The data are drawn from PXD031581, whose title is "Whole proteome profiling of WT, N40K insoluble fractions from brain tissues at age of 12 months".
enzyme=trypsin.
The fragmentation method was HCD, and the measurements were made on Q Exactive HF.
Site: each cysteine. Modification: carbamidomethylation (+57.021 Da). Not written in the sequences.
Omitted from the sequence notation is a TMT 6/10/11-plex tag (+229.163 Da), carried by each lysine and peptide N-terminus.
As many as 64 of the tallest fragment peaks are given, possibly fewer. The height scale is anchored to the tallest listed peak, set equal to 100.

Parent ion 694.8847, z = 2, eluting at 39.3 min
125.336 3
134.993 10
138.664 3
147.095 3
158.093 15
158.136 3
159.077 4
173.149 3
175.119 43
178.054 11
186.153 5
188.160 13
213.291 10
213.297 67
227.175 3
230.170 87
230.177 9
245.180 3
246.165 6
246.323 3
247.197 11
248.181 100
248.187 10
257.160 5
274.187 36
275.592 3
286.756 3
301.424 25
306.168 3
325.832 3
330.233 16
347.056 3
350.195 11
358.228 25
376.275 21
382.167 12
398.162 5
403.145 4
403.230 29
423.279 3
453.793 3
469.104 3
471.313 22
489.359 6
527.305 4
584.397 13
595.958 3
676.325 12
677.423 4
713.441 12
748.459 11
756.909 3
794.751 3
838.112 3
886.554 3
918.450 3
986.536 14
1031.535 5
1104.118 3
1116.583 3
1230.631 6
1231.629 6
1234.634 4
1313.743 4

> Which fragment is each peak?
158.093 y1-NH3, 175.119 y1, 230.170 intact tag, 257.160 y2-NH3, 274.187 y2, 330.233 a1, 358.228 b1, 403.145 internal-ESAD, 403.230 y3, 471.313 b2, 584.397 b3, 676.325 y6, 713.441 b4, 918.450 y8, 986.536 b7, 1031.535 y9

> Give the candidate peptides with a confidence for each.
  QLIESADEVR [firm, 99%]

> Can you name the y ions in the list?
y1, y2, y3, y6, y8 and y9.